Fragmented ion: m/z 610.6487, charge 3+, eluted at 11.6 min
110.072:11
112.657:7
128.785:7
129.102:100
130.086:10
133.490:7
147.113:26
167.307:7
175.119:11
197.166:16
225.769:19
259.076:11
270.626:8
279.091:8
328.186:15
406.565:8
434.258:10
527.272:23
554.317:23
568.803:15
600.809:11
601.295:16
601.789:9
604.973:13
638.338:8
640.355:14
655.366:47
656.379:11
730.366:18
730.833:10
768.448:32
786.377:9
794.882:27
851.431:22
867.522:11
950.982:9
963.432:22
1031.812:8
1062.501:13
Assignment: KIESDSSSEVITHNRK [99%]
Formula: C75H128N24O29; Theoretical neutral mass: 1828.9279 Da; Precursor mass error: -2.0 ppm; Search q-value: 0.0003; Precursor neutral mass: 1828.924 Da
Fragment annotation:
ion	m/z
Imm-H	110.072
y1-H2O	129.102
y1-NH3	130.086
y1	147.113
y5++	328.186
y7++	434.258
y4	554.317
prec-NH3+++	604.973
y5-NH3	638.338
y5	655.366
y13++	730.366
y6	768.448
y14-NH3++	786.377
y14++	794.882
y15++	851.431
y7	867.522
b9	963.432
b10	1062.501

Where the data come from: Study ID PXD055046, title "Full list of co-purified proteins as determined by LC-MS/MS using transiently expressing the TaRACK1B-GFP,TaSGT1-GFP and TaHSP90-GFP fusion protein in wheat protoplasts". The biological material was derived from Triticum aestivum. Sample details: material: protoplasts; genotype: transient expression of TaSGT1-GFP; treatment: bait TaSGT1-GFP; time: 16 h after transfection; extract: immunoprecipitation eluate. Protein digestion was performed with trypsin. Tandem mass spectra were obtained by HCD.